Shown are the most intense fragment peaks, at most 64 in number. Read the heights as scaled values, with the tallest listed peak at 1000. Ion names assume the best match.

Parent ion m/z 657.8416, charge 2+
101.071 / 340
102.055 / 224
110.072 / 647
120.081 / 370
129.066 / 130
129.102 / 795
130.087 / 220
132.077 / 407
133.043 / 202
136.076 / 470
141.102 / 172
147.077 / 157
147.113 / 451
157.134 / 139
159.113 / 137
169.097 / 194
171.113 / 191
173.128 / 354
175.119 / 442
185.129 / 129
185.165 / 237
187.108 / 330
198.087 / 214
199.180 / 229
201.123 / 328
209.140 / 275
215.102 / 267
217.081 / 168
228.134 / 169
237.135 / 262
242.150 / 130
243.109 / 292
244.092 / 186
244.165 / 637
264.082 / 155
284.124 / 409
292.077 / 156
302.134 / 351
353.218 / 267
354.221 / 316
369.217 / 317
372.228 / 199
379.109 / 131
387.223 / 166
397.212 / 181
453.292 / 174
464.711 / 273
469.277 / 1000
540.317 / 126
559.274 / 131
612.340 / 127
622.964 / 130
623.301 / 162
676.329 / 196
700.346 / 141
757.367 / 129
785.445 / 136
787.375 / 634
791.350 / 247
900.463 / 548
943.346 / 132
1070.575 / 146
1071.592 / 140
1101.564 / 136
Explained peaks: imm(Q) at 101.071; y(1)-H2O at 129.102; y(1)-NH3 at 130.087; imm(C(cam)) at 133.043; y(1) at 147.113; a(2) at 187.108; b(2) at 215.102; b(3)-H2O at 284.124; b(3) at 302.134; y(3) at 372.228; b(4)-H2O at 397.212; y(4) at 469.277; y(5) at 540.317; y(6) at 700.346; b(7)-H2O at 757.367; y(7) at 787.375; y(8) at 900.463
Likeliest peptide: VDSIISC[Carbamidomethyl]APPQK [0.99]
Molecular formula: C56H95N15O19S
Precursor mass error: +2.8 ppm
Explained intensity: 37%
Bond coverage: 9 of 11
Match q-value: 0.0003
Protein: CCT-beta (GL50803_0011397, A8BH31)
Species: Giardia intestinalis
Observed mass: 1313.669 Da
Order taken from the database: V1-D2, P10-Q11

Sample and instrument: Organism: Giardia lamblia ATCC 50803. Sample conditions: material: trophozoite cells; medium: TYI-S-33; strain: WB-C6; genotype: parental, metronidazole sensitive. Digestion protease: trypsin. Run on Q Exactive Plus, fragmented with HCD.